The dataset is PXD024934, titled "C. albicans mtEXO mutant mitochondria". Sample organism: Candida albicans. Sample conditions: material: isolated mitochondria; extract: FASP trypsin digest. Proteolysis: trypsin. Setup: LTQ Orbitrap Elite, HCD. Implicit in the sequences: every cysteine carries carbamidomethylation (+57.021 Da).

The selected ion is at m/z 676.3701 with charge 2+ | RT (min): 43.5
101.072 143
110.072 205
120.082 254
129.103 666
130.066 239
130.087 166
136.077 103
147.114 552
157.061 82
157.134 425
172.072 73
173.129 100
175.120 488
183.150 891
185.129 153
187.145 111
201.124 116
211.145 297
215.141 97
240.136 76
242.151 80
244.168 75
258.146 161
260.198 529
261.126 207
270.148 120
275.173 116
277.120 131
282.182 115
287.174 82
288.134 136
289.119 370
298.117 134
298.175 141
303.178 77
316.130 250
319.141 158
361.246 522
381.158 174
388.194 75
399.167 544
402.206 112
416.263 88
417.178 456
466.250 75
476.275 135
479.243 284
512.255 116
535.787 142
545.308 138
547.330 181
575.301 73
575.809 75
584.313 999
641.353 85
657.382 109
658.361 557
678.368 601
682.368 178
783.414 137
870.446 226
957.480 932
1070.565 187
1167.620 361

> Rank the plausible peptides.
1) ALPISSTHEIQR | 0.90

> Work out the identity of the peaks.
{"101.07": "Imm-Q", "110.07": "Imm-H", "157.13": "a2", "175.12": "y1", "185.13": "b2", "282.18": "b3", "298.18": "PIS internal", "303.18": "y2", "416.26": "y3", "479.24": "y8++", "535.79": "y9++", "545.31": "y4", "575.30": "y10-H2O++", "584.31": "y10++", "682.37": "y5", "783.41": "y6", "870.45": "y7", "957.48": "y8", "1070.57": "y9", "1167.62": "y10"}

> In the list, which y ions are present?
y1, y2, y3, y4, y5, y6, y7, y8, y9 and y10.